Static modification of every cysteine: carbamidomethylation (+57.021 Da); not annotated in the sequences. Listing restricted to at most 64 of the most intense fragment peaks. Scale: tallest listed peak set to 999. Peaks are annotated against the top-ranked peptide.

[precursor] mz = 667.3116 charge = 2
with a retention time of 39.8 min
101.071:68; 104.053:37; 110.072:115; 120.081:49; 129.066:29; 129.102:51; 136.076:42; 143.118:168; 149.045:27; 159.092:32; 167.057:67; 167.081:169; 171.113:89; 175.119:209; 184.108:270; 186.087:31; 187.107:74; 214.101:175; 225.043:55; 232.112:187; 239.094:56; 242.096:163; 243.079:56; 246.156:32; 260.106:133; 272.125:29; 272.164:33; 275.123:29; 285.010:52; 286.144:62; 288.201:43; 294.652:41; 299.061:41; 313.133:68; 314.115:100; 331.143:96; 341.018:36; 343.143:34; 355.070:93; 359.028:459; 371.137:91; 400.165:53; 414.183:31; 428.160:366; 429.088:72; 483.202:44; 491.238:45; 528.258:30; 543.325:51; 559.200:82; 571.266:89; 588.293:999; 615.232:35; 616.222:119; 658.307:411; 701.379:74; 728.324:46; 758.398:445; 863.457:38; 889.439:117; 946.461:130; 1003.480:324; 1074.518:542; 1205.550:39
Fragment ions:
588.293 y(6)
1074.518 y(12)
758.398 y(8)
658.307 prec-H2O 2+
428.160 b(5)-NH3
1003.480 y(11)
175.119 y(1)
232.112 a(2)
143.118 GL-CO internal
242.096 b(2)-H2O
260.106 b(2)
946.461 y(10)
616.222 b(7)-NH3
889.439 y(9)
314.115 b(3)-NH3
331.143 b(3)
371.137 b(4)-NH3
571.266 y(6)-NH3
171.113 GL internal
559.200 b(6)-NH3
701.379 y(7)
313.133 b(3)-H2O
101.071 a(1)
243.079 b(2)-NH3
728.324 b(8)-H2O
491.238 y(5)
1205.550 y(13)
104.053 imm(M)
615.232 b(7)-H2O
343.143 PGGM internal
246.156 y(2)
414.183 PGGMA internal
186.087 AGG internal
129.066 AG internal
Sequence: QMAGGMGLPGGMAR, probability 99%
PTMs: none | Molecular formula: C53H92N18O16S3 | Intensity explained: 70% | Cleavages seen: 11 of 13 | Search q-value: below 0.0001 | Protein: Signal recognition particle protein (ffh, Q0RDP1) | Observed mass: 1332.609 Da | Order not shown by the fragments: G10-M12

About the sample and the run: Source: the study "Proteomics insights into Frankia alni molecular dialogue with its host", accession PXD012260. The sample analysed here came from Frankia alni ACN14a. Sample details: strain: ACN14a. The peptides result from digestion with trypsin. Data were collected on Q Exactive.